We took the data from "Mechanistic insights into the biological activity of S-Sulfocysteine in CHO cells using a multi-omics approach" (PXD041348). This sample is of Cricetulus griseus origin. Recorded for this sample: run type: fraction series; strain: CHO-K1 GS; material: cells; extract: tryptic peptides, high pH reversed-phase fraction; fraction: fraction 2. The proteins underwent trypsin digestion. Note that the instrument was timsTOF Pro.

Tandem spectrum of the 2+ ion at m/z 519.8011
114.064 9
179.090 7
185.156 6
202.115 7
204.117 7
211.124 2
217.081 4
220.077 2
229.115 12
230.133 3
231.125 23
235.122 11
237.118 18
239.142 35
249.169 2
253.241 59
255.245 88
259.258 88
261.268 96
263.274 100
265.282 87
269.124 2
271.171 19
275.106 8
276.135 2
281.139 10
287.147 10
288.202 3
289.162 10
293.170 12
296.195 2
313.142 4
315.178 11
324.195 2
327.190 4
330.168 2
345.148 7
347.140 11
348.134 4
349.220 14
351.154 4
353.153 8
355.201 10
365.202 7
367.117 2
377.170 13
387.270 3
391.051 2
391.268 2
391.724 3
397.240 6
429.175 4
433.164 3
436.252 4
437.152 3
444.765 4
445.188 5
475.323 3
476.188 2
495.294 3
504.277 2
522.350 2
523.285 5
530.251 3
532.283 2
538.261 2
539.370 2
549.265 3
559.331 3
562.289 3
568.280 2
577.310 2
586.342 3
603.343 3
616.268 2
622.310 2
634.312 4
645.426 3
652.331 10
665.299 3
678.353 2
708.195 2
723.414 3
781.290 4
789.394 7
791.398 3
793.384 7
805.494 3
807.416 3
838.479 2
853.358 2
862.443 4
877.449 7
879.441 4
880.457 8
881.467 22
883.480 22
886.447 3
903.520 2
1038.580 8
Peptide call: [Acetyl]-ALAGAPEVIR - 0.90
Theoretical neutral mass: 1037.5869 Da; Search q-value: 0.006; From protein: Peroxisome biogenesis factor 10 (Pex10, G3I1X6); Protein positions: 2-11; Organism: Cricetulus griseus; Measured neutral mass: 1037.588 Da
Fragment ions: y(2) (288.202); y(3) (387.270); a(6) (495.294); b(6) (523.285); b(7)-18 (634.312); b(7) (652.331); y(7)-18 (723.414)